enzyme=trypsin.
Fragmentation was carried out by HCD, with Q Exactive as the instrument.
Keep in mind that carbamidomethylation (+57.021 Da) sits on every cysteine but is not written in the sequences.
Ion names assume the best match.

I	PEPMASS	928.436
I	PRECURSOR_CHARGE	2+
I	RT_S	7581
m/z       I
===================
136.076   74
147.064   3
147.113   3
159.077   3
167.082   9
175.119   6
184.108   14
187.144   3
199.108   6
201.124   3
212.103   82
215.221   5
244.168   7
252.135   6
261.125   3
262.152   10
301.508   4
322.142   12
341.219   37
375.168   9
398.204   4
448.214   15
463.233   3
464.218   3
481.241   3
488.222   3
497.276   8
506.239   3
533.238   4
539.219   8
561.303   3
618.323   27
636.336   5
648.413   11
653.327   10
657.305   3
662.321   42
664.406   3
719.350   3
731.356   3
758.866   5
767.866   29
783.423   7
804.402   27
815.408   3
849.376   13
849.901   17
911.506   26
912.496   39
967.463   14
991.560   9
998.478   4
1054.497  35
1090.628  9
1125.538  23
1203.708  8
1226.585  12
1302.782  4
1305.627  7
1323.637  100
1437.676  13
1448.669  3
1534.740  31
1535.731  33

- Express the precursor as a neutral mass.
  1854.857 Da [(m/z − 1.00728) × 2].

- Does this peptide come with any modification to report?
  No.

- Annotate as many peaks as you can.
  y1 +R = 175.119 | y2 +S = 262.152 | y4 +GE = 448.214 | y5 +L = 561.303 | y6 +G = 618.323 | y7 +W = 804.402 | y8 +Y = 967.463 | y9 +S = 1054.497 | y10 +A = 1125.538 | y11 +T = 1226.585 | y12 +P = 1323.637 | y12 2+ = 662.321 | y13 +N = 1437.676 | y13 2+ = 719.350 | y14 +P = 1534.740 | y14 2+ = 767.866 | b2 +SA = 159.077 | b3 +Y = 322.142 | b5 +PN = 533.238 | y12-H2O = 1305.627 | y12-H2O 2+ = 653.327 | y14-H2O 2+ = 758.866 | b14-NH3 = 1448.669 | int. PN-CO = 184.108 | int. PT = 199.108 | int. PN = 212.103 | int. YP = 261.125 | int. YPN = 375.168 | int. PNPTA = 481.241 | Y immonium = 136.076 | y14 M+1 = 1535.731

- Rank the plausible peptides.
  SAYPNPTASYWGLGESR
Match confidence: 0.99